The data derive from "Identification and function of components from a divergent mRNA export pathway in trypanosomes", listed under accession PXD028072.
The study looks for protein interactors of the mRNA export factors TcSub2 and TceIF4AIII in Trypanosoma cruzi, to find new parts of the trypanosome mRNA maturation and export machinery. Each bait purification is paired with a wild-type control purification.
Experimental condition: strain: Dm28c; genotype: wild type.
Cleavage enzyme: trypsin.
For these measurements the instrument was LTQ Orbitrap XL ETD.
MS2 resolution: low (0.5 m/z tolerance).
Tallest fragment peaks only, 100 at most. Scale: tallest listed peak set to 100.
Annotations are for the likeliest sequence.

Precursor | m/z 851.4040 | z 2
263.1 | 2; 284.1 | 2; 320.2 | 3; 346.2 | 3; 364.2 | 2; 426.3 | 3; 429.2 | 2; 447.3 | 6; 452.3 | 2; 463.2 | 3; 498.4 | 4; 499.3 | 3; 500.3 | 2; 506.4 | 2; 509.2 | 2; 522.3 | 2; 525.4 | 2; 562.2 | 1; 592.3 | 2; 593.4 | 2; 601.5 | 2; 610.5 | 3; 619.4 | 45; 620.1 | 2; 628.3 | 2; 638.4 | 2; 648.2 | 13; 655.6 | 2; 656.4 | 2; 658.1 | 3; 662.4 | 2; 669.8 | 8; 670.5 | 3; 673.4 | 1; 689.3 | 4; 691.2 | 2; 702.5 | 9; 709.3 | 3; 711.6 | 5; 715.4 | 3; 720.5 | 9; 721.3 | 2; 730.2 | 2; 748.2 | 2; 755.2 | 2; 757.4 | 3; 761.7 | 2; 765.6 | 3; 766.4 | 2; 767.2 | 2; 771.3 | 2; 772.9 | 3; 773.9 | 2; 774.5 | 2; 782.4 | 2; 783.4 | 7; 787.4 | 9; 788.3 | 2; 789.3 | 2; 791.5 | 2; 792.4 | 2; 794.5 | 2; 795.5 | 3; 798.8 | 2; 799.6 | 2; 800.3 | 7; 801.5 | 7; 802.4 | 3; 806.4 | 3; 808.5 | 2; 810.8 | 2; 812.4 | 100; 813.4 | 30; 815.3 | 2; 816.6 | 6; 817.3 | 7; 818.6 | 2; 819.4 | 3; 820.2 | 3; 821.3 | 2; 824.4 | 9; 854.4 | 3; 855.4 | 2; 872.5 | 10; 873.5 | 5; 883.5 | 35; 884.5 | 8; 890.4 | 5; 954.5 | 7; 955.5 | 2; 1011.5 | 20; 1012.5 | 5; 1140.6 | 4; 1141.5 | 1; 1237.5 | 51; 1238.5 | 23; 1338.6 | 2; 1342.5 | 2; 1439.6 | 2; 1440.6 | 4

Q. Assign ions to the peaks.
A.
715.4 → y6
812.4 → y7
883.5 → y8
954.5 → y9
1011.5 → y10
506.4 → y10^2
1140.6 → y11
1237.5 → y12
619.4 → y12^2
1338.6 → y13
669.8 → y13^2
720.5 → y14^2
364.2 → b3
691.2 → b6
819.4 → b8
890.4 → b9
1440.6 → b14
346.2 → b3-H2O
447.3 → b4-H2O
801.5 → b8-H2O
872.5 → b9-H2O
802.4 → b8-H2O iso1
813.4 → y7 iso1
873.5 → b9-H2O iso1
884.5 → y8 iso1
955.5 → y9 iso1
1012.5 → y10 iso1
1141.5 → y11 iso1
1238.5 → y12 iso1

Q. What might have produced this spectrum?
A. VYTTPEGAAPGC[Carbamidomethyl]HVSR
ID confidence: firm

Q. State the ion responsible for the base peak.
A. m/z 812.4, ion y7, the last 7 residues (PGCHVSR), charge 1+.

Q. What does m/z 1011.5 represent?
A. The peak at m/z 1011.5 is the ion y10, which here means the last 10 residues (GAAPGCHVSR), charge 1+.

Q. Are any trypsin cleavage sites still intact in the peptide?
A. No, none.